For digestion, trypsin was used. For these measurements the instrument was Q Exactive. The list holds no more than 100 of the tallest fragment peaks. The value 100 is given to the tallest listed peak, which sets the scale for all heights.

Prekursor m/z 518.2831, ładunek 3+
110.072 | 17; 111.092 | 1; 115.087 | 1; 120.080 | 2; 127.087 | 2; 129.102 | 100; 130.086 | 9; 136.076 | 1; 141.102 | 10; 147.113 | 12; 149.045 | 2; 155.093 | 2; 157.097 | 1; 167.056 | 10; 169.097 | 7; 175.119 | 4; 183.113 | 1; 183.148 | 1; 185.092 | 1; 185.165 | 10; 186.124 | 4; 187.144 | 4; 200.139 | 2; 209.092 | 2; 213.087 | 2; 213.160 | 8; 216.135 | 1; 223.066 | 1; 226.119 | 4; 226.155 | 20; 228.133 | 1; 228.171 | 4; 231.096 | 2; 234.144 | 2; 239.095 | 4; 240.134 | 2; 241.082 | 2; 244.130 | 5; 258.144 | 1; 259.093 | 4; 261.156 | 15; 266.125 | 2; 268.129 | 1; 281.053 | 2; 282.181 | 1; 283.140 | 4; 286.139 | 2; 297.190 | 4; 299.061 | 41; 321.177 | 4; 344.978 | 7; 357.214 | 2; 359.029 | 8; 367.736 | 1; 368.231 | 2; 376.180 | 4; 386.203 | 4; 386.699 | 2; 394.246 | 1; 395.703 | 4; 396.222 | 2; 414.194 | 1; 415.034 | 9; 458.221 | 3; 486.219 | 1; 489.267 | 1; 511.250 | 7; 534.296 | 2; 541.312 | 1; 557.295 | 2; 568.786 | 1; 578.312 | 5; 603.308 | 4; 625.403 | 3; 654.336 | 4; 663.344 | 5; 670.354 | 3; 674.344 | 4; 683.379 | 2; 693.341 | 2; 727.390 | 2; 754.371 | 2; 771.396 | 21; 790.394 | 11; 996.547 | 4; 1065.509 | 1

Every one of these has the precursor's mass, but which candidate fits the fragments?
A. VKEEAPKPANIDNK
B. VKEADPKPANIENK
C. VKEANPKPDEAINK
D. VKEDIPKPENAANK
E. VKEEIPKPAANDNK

Answer: A, VKEEAPKPANIDNK. Count of matched b and y ions: 16 for A, 6 for B, 6 for C, 7 for D and 8 for E.

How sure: 0.99
Matched peaks: y1 at 147.113, y2 at 261.156, y3 at 376.180, y4 at 489.267, y5 at 603.308, y6 at 674.344, y7 at 771.396, y7²⁺ at 386.203, y9 at 996.547, y10²⁺ at 534.296, y12²⁺ at 663.344, y13²⁺ at 727.390, b2 at 228.171, b3 at 357.214, b5 at 557.295, b6 at 654.336, y1-H2O at 129.102, y1-NH3 at 130.086, y2-NH3 at 244.130, y7-NH3 at 754.371, int(PAN) at 283.140, int(APK) at 297.190, int(APKP) at 394.246, int(PANI) at 396.222, int(KEEA) at 458.221, int(PANID) at 511.250